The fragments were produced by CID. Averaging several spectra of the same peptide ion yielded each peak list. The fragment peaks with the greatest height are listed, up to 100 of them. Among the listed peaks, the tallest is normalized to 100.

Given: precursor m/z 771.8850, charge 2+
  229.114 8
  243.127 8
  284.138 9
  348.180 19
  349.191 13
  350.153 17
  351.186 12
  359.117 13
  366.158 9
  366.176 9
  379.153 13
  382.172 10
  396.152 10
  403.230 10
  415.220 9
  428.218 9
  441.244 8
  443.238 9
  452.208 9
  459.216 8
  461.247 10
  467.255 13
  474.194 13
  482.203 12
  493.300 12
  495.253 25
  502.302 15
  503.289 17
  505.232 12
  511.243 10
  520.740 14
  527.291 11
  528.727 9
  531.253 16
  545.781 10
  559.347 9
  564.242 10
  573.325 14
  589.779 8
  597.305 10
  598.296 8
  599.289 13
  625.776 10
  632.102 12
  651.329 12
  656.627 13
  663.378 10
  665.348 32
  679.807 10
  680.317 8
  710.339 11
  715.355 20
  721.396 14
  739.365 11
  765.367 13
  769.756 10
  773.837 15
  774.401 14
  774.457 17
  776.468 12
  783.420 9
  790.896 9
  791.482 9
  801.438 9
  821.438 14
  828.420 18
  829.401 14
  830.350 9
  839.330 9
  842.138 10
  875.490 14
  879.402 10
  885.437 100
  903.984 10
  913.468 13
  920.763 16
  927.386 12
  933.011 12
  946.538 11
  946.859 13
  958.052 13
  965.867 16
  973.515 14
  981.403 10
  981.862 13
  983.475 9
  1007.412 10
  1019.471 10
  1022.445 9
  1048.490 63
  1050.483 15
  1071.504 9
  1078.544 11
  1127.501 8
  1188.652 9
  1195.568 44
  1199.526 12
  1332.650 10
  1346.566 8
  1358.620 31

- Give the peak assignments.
  403.230 y3 +VER; 502.302 y4 +V; 665.348 y5 +Y; 828.420 y6 +Y; 885.437 y7 +G; 443.238 y7(2+); 1048.490 y8 +Y; 1195.568 y9 +F; 598.296 y9(2+); 1358.620 y10 +Y; 679.807 y10(2+); 348.180 b3 +LAY; 495.253 b4 +F; 715.355 b6 +YG; 589.779 y9-17(2+); 467.255 a4; 382.172 int AYF; 474.194 int YFY; 680.317 y10(2+) M+1

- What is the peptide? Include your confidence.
  LAYFYGYYVVER
Estimated confidence: 0.99
Not ruled out: none

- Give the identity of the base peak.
  The ion at m/z 885.437 is y7, corresponding to the last 7 residues (GYYVVER), charge 1+.

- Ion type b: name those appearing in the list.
  b3, b4 and b6.

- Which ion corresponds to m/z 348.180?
  m/z 348.180 is identified as b3, representing the first 3 residues (LAY), charge 1+.